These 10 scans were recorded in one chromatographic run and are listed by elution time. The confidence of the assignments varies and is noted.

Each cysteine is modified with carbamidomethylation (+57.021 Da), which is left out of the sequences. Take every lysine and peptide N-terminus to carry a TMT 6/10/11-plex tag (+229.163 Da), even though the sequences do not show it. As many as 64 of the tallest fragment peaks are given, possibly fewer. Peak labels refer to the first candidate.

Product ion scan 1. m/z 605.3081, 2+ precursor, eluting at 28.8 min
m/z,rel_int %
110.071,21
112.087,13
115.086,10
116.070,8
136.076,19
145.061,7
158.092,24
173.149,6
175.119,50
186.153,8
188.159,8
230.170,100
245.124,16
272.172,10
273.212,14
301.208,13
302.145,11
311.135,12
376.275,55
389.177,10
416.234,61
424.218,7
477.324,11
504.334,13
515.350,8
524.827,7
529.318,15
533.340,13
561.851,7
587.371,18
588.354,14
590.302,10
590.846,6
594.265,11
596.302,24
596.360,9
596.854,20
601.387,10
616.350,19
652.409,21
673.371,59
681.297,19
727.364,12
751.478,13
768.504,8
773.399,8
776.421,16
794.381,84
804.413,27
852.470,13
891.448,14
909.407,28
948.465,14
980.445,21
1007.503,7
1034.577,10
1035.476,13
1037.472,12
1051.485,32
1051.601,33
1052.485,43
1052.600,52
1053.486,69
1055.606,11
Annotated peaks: imm R-NH3 (112.087), y1-NH3 (158.092), y1 (175.119), tag ion (230.170), y2-NH3 (245.124), a1 (273.212), b1 (301.208), y3-NH3 (302.145), y4-NH3 (389.177), b2 (416.234), b3 (529.318), a4 (588.354), y6 (594.265), prec-H2O 2+ (596.302), b4 (616.350), b5 (673.371), y7 (681.297), a6 (776.421), y8 (794.381), b6 (804.413), b7 (891.448), y9 (909.407), b8 (948.465)
Ranked matches:
#1 ADLSGMSGSR	0.99
PTMs: only the fixed ones
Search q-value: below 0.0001

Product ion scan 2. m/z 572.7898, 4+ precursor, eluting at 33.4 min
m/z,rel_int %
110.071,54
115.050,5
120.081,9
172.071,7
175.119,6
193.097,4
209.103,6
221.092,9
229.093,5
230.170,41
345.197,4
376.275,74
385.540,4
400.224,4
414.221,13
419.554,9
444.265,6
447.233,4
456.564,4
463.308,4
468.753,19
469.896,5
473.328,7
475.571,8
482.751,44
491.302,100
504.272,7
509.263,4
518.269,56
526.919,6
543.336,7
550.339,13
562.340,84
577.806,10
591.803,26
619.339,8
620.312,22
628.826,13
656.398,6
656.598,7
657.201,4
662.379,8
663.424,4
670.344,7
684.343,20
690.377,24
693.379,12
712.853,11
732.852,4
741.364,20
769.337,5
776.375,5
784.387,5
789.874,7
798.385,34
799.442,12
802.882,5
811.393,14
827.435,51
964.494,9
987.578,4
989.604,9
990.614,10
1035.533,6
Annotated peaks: imm H (110.071), GG internal (115.050), imm F (120.081), GN internal (172.071), AH internal (209.103), GGN internal (229.093), tag ion (230.170), y1 (376.275), b6 2+ (414.221), b11 3+ (456.564), b12 3+ (475.571), b7 2+ (482.751), y2 (491.302), b8-H2O 2+ (509.263), b8 2+ (518.269), y3 (562.340), b9 2+ (591.803), b4 (619.339), b10 2+ (620.312), a5 (662.379), b11 2+ (684.343), b5 (690.377), y4 (693.379), b12 2+ (712.853), b13-NH3 2+ (732.852), b13 2+ (741.364), b14-NH3 2+ (789.874), b14 2+ (798.385), a6 (799.442), b6 (827.435), b7 (964.494), b8 (1035.533)
Ranked matches:
#1 FGQGAHHAFGQGGNMADK	0.99
PTMs: only the fixed ones
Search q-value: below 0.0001
Protein match: Suprabasin (Sbsn, Q8CIT9)
Taxon: Mus musculus

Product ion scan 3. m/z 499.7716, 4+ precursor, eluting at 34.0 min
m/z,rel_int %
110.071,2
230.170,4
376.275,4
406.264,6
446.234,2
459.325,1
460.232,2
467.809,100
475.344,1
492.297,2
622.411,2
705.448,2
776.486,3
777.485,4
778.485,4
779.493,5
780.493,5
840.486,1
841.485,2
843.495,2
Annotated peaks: imm H (110.071), tag ion (230.170), y1 (376.275), b7 2+ (460.232)
Ranked matches:
#1 AAHSEGHITAGLDMK	0.60

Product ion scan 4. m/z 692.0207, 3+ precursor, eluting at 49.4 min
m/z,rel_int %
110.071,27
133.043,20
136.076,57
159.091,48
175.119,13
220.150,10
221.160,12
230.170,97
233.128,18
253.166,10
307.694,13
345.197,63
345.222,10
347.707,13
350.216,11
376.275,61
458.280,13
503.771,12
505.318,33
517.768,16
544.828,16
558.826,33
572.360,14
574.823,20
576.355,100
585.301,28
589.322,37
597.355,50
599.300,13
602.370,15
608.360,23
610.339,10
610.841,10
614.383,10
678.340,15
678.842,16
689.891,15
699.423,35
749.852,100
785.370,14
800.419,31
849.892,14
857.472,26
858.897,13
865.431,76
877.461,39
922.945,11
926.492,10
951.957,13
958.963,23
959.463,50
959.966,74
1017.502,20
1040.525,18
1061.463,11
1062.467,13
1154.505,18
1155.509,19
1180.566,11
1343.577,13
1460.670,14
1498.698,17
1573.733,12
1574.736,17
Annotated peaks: imm C(cam) (133.043), imm Y (136.076), imm W (159.091), tag ion (230.170), y2 2+ (253.166), b3 2+ (307.694), b1 (345.197), b4-NH3 2+ (347.707), y1 (376.275), b2 (458.280), y2 (505.318), b6 2+ (517.768), y3 (576.355), b3-NH3 (597.355), b7 2+ (599.300), b3 (614.383), b9 2+ (749.852), b10 2+ (785.370), b11 2+ (849.892), b5-NH3 (857.472), y11 2+ (865.431), y5 (877.461), b6-NH3 (1017.502), y6 (1040.525), b7-NH3 (1180.566), y9 (1460.670), b9 (1498.698)
Ranked matches:
#1 DIRPYCYWDAEK	0.99
PTMs: only the fixed ones
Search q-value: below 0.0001
Protein match: Aspartate aminotransferase, cytoplasmic (Got1, P05201)
Taxon: Mus musculus

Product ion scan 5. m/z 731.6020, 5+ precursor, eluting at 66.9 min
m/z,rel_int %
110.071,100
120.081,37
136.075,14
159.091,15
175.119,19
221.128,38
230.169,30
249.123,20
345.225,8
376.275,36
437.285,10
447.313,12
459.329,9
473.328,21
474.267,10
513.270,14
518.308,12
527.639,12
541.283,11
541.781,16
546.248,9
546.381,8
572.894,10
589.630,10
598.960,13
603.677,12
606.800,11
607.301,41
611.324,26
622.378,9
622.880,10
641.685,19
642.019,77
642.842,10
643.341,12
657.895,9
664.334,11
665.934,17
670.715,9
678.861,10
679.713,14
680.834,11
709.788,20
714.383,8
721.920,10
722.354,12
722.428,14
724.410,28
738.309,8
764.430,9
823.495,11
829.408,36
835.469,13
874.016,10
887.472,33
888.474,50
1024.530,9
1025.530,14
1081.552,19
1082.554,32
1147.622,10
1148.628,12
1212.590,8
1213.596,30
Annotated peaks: imm H (110.071), imm F (120.081), imm W (159.091), tag ion (230.169), y1 (376.275), y4 2+ (459.329), y6 2+ (572.894), b11 3+ (598.960), y7 2+ (665.934), y9 2+ (823.495), b10 2+ (829.408), y10 2+ (874.016)
Ranked matches:
#1 SFFTDDDKQDHLTWEWNLAIKK	0.90
PTMs: only the fixed ones
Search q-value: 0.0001
Protein match: Rho GDP-dissociation inhibitor 2 (Arhgdib, Q61599)
Taxon: Mus musculus

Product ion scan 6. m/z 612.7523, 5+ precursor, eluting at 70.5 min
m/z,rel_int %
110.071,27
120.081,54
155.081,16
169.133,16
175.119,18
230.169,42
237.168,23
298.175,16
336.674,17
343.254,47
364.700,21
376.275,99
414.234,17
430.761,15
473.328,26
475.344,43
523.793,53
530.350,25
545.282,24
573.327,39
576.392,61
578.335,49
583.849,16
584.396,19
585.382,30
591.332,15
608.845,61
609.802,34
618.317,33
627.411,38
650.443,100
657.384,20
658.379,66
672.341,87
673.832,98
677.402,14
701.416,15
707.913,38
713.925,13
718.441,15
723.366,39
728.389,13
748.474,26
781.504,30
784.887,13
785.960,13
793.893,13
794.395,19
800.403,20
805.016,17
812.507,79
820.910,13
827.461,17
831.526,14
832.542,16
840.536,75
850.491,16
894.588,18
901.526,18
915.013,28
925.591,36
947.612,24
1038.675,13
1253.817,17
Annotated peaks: tag ion (230.169), PVT internal (298.175), b1 (343.254), y1 (376.275), y6 2+ (430.761), y8 2+ (523.793), y9 2+ (573.327), y10 2+ (608.845), b4 (650.443), y11 2+ (658.379), y12 2+ (707.913), y14 2+ (785.960), b7 (947.612)
Ranked matches:
#1 LPPLPVTPGMEGAGVVVAVGEGVGDRK	0.90
PTMs: only the fixed ones
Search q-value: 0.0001
Protein match: Synaptic vesicle membrane protein VAT-1 homolog (Vat1, Q62465)
Taxon: Mus musculus
Looks chimeric with: LLEPVLLLGKER (3+), giving y1 (175.119), b3 (585.382), y4 (718.441), b5 (781.504), y5 (831.526), b6 (894.588), y9 (1253.817)

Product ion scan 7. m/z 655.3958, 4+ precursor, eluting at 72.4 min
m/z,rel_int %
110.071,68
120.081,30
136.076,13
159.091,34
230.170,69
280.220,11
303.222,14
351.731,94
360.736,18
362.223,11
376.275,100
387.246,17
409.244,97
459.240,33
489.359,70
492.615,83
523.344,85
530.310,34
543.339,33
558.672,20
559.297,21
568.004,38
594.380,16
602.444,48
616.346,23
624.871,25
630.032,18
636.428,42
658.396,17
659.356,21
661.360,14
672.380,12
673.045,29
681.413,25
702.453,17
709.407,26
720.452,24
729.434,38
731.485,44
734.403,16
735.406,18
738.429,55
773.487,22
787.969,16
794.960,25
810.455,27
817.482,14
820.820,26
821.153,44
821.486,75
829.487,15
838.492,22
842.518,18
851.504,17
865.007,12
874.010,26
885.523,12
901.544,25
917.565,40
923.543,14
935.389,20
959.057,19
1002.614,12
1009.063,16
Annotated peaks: imm H (110.071), imm F (120.081), imm Y (136.076), tag ion (230.170), y1 (376.275), y4 2+ (387.246), y2 (523.344), b6 2+ (543.339), b7 2+ (624.871), y3 (636.428), b8 2+ (681.413), b9-H2O 2+ (729.434), b9 2+ (738.429), y4 (773.487), b10 2+ (787.969), b11-H2O 2+ (829.487), b11 2+ (838.492), b12-H2O 2+ (865.007), b12 2+ (874.010), b13 2+ (923.543)
Ranked matches:
#1 GVNLKDYLNVTAVHLFK	0.99
PTMs: only the fixed ones
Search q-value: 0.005
Protein match: Coagulation factor XIII A chain (F13a1, Q8BH61)
Taxon: Mus musculus
Looks chimeric with: LSVEALNSLTGEFK (3+), giving b4 (658.396), y4 (709.407), y5 (810.455), b6 (842.518)

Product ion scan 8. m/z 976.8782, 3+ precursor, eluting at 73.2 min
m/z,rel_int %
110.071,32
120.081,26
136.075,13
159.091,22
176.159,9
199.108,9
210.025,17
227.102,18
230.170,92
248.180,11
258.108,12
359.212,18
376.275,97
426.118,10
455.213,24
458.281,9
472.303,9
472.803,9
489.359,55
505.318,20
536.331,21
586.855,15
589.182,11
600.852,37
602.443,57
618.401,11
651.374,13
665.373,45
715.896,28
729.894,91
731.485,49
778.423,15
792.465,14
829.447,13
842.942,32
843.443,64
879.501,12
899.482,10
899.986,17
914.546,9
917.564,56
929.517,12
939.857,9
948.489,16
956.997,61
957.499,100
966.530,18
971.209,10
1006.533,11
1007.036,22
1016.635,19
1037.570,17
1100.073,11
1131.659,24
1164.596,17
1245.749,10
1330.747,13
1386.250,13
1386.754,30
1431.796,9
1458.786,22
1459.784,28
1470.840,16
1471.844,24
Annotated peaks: imm W (159.091), EP-CO internal (199.108), EP internal (227.102), tag ion (230.170), QE internal (258.108), b1 (359.212), y1 (376.275), PEID internal (455.213), b2 (458.281), b4 2+ (472.303), b4 2+ isotope (472.803), y2 (489.359), b5 2+ (536.331), b6 2+ (600.852), y3 (602.443), b7 2+ (665.373), b8 2+ (729.894), y4 (731.485), b9 2+ (778.423), b10 2+ (842.942), b10 2+ isotope (843.443), b11 2+ (899.482), b11 2+ isotope (899.986), y5 (917.564), b12-NH3 2+ (948.489), b12 2+ (956.997), b12 2+ isotope (957.499), prec-NH3 3+ (971.209), b13 2+ (1006.533), b13 2+ isotope (1007.036), y6 (1016.635), y7 (1131.659), b8 (1458.786), b8 isotope (1459.784), y10 (1470.840), y10 isotope (1471.844)
Ranked matches:
#1 EVKQQEEEPEIDVWELLK	0.99
PTMs: only the fixed ones
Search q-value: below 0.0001
Protein match: Myosin-binding protein C, slow-type (Mybpc1, A0A571BEN1)
Taxon: Mus musculus

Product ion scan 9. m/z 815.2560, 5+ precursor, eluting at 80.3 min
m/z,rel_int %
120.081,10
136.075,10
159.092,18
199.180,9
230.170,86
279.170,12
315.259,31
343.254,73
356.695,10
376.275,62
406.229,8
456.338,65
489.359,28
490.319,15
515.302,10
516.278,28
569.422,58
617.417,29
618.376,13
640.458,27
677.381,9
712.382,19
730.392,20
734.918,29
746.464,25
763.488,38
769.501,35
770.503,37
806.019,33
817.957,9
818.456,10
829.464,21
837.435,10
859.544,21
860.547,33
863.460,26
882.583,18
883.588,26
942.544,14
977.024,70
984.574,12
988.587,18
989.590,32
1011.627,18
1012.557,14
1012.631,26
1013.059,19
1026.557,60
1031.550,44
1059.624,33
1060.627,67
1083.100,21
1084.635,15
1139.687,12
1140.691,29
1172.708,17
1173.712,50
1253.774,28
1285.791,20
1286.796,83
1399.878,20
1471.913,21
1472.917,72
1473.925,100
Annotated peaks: imm Y (136.075), imm W (159.092), tag ion (230.170), y1 (376.275), y2 (490.319), b3 (515.302), y7 2+ (516.278), y3 (618.376), b5-H2O (712.382), b5 (730.392), b10 2+ (763.488), b6 (829.464), b7 (942.544), b14 2+ (984.574), y7 (1031.550), b16 2+ (1084.635)
Ranked matches:
#1 AVDQSVLLLKPESELSPSWIYNLPGMQQNK	0.90
PTMs: only the fixed ones
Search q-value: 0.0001
Protein match: Murinoglobulin-1 (Mug1, P28665)
Taxon: Mus musculus
Looks chimeric with: ILLAELEQLK (2+), giving b2 (456.338), y2 (489.359), b3 (569.422), y3 (617.417), b4 (640.458), y4 (746.464), b5 (769.501), y5 (859.544), b6 (882.583), y6 (988.587), b7 (1011.627), y7 (1059.624), b8 (1139.687), y8 (1172.708), y9 (1285.791)

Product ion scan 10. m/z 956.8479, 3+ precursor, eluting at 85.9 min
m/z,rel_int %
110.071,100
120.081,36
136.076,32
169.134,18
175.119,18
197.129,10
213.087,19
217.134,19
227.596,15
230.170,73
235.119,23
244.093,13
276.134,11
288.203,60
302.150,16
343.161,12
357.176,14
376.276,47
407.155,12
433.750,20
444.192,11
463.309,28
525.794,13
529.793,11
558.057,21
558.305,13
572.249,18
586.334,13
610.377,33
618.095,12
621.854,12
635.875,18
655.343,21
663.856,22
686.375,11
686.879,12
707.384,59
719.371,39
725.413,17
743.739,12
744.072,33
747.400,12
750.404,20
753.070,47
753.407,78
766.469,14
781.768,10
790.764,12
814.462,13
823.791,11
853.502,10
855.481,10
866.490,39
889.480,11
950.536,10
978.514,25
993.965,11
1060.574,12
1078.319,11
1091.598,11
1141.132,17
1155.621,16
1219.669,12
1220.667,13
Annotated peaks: imm H (110.071), tag ion (230.170), LDN internal (343.161), y1 (376.276), b6 2+ (433.750), PSMQ internal (444.192), b8 2+ (525.794), PSMQQ internal (572.249), b10 2+ (655.343), b11 2+ (719.371), a5 (725.413), y4 (750.404), b5 (753.407), b6 (866.490), b14 2+ (889.480), y6 (978.514), y7 (1091.598), y18 2+ (1155.621)
Ranked matches:
#1 LESGHLPSMQQLVQILDNEMK	0.99
PTMs: only the fixed ones
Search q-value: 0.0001
Protein match: Thioredoxin reductase-like selenoprotein T (Selenot, P62342)
Taxon: Mus musculus

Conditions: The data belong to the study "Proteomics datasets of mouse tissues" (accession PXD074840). The sample analysed here came from Mus musculus. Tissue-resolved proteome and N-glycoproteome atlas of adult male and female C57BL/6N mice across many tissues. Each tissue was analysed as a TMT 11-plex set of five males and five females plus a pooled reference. Experimental condition: strain: C57BL/6N; sex: male and female mixed in TMT set. Proteins were cut into peptides with trypsin. The instrument in this experiment was Orbitrap Exploris 240; ions were fragmented by HCD.